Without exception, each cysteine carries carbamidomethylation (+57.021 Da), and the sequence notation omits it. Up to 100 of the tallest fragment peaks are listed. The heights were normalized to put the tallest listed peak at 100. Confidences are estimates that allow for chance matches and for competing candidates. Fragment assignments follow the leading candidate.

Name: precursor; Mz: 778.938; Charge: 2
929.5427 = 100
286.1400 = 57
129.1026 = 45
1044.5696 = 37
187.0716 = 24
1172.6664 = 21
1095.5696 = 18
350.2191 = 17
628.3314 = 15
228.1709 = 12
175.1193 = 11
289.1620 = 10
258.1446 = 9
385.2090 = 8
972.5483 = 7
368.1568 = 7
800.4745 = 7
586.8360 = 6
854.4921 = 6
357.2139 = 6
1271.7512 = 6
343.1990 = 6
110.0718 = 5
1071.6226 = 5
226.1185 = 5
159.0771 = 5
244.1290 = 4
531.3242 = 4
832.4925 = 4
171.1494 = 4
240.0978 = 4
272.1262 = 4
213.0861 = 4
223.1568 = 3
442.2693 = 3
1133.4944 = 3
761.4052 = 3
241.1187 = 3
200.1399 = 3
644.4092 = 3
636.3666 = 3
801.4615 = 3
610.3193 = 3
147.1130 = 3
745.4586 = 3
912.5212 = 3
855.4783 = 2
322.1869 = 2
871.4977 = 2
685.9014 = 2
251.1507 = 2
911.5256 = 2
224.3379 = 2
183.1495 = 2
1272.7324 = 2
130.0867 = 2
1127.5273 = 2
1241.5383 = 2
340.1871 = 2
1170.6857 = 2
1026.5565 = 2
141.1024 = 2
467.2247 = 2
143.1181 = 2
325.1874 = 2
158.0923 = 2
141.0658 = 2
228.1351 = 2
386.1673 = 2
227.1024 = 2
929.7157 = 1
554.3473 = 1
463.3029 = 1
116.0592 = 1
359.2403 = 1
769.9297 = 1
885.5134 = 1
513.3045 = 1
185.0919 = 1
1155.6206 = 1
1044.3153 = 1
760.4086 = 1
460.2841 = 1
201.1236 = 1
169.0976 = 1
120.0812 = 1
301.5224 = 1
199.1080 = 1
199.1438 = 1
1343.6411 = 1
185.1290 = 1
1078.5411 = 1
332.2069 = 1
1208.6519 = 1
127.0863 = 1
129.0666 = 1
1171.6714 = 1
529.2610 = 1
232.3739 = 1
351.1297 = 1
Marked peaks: y1 +R (175.12); y3 +AI (359.24); y4 +T (460.28); y5 +A (531.32); y6 +I (644.41); y7 +T (745.46); y8 +S (832.49); y9 +P (929.54); y10 +D (1044.57); y11 +K (1172.67); y11++ (586.84); y12++ +V (636.37); y13++ +V (685.90); b2 +GE (187.07); b3 +V (286.14); b4 +V (385.21); b5 +K (513.30); b6 +D (628.33); b10 (1026.56); y1-NH3 (158.09); y9-H2O (911.53); y9-NH3 (912.52); b6-H2O (610.32); a2 (159.08); a3 (258.14); a4 (357.21); p-H2O++ (769.93); int. VV-CO (171.15); int. PS (185.09); int. IA (185.13); int. VV (199.14); int. DP (213.09); int. VK (228.17); int. KD (244.13); int. VKD (343.20); int. VVKD (442.27)
ID: GEVVKDPSTIATAIR [very strong, 99%]
Mods: none
Elemental formula: C67H117N19O23
Theoretical neutral mass: 1555.8570 Da
Bond coverage: 12 of 14
Residues whose order the peaks leave open: G1-E2, A13-I14

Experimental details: The specimen is from Streptomyces peucetius subsp. caesius. The peptides come from proteins digested with trypsin. MS/MS on Q Exactive HF, fragmentation by HCD.